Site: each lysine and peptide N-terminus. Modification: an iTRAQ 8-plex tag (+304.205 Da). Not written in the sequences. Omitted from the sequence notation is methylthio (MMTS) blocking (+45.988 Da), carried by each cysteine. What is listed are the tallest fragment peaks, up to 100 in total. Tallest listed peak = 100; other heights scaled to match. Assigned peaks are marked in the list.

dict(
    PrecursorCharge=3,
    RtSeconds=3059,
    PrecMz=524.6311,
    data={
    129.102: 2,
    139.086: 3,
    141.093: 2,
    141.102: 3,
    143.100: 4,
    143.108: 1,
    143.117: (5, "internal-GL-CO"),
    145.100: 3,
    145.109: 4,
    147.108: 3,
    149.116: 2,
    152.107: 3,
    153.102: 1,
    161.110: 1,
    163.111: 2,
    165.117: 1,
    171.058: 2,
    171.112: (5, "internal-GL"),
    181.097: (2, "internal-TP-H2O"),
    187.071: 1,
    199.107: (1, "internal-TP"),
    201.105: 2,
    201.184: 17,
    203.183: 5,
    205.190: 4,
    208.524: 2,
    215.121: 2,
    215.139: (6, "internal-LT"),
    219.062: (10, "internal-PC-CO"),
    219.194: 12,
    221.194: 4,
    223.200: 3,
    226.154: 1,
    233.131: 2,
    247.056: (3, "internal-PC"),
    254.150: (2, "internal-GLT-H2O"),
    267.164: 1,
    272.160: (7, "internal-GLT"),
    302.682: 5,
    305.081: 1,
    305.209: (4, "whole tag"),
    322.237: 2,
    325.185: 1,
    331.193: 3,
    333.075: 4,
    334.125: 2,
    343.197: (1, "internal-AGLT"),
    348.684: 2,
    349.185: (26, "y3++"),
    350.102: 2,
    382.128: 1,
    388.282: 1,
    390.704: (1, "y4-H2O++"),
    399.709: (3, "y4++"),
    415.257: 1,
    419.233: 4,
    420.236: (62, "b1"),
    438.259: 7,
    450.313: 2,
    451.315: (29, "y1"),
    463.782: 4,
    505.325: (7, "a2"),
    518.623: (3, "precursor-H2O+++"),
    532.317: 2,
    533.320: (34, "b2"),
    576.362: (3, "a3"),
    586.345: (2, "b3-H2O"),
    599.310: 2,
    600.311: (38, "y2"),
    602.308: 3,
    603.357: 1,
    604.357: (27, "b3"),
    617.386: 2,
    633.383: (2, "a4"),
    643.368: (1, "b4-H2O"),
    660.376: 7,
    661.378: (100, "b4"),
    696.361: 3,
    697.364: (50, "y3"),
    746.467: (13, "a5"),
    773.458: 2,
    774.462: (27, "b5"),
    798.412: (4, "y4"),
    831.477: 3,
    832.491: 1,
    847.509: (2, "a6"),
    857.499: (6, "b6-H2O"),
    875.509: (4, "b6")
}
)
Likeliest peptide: DIAGLTPCK [firm]
Mods: only the fixed ones
Formula: C54[13C]14H118N16[15N]2O19S2
Mass error: +2.7 ppm
Intensity explained: 75%
Stretches of unproven order: none

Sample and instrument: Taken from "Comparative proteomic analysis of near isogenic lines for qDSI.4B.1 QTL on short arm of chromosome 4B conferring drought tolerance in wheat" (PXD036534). Source organism: Triticum aestivum. Digestion of the proteins employed trypsin. Recorded on Q Exactive HF.